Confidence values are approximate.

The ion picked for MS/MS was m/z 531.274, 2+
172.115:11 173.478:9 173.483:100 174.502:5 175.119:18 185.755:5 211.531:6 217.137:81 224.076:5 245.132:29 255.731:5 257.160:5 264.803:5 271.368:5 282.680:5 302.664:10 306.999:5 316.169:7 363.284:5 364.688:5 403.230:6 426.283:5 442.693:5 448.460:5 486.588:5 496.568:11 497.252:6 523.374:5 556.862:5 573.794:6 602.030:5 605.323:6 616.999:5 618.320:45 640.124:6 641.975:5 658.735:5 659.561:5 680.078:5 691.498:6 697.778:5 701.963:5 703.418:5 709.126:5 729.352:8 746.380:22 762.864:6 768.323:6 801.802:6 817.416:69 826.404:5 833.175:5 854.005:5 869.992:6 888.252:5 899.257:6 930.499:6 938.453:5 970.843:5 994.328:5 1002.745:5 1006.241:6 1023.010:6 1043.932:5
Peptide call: MLAQSGAIDR
Estimated confidence: secure, 99%
Calculated mass: 1060.5335 Da
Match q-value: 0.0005
Neutral mass: 1060.533 Da
Residues whose order the peaks leave open: S5-A7, I8-D9
Peak annotations: a2 at 217.137, y8 at 817.416, y6 at 618.320, b2 at 245.132, y7 at 746.380, y1 at 175.119, y7-NH3 at 729.352, b3 at 316.169, y3 at 403.230, y9 at 930.499, y7-H2O²⁺ at 364.688

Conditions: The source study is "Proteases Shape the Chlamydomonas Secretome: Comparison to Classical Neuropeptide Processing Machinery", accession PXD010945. The sample was obtained from Chlamydomonas reinhardtii. Sample details: material: soluble secretome of mating gametes; extract: SDS-PAGE gel slice, tryptic digest. The sample was digested using trypsin. Spectra from Orbitrap Fusion, fragmentation method HCD.